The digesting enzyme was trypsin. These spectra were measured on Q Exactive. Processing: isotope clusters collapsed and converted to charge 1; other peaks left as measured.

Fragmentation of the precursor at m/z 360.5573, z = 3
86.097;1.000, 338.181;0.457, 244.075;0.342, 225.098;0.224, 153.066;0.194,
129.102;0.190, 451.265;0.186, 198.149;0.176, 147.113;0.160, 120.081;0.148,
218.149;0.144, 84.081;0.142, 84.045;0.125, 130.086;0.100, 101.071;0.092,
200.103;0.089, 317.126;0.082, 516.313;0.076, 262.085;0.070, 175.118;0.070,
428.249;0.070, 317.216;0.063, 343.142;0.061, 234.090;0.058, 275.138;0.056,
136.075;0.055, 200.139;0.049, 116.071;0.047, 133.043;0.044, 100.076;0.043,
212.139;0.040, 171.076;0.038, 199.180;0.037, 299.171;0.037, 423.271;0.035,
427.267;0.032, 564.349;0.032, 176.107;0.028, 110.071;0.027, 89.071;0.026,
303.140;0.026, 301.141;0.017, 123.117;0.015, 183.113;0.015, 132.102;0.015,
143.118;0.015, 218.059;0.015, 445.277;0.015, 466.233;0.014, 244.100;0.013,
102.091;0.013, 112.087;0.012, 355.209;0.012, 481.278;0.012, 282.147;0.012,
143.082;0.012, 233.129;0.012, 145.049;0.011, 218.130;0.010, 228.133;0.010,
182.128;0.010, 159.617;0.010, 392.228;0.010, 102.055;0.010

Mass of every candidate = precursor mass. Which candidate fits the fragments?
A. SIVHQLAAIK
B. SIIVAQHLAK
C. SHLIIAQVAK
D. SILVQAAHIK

SHLIIAQVAK (C). Tally of matched b and y ions: 1 for A, 2 for B, 9 for C and 1 for D.

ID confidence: 0.99
Peaks accounted for: Q-NH3 immonium = 84.045 | K-NH3 immonium = 84.081 | L/I immonium = 86.097 | Q immonium = 101.071 | H immonium = 110.071 | y1-H2O = 129.102 | y1-NH3 = 130.086 | y1 = 147.113 | int AQ = 200.103 | y2-H2O = 200.139 | y2 = 218.149 | b2 = 225.098 | int QV = 228.133 | int AQV = 299.171 | y3 = 317.216 | b3 = 338.181 | a4 = 423.271 | y4-H2O = 427.267 | y4-NH3 = 428.249 | y4 = 445.277 | b4 = 451.265 | y5 = 516.313 | b5 = 564.349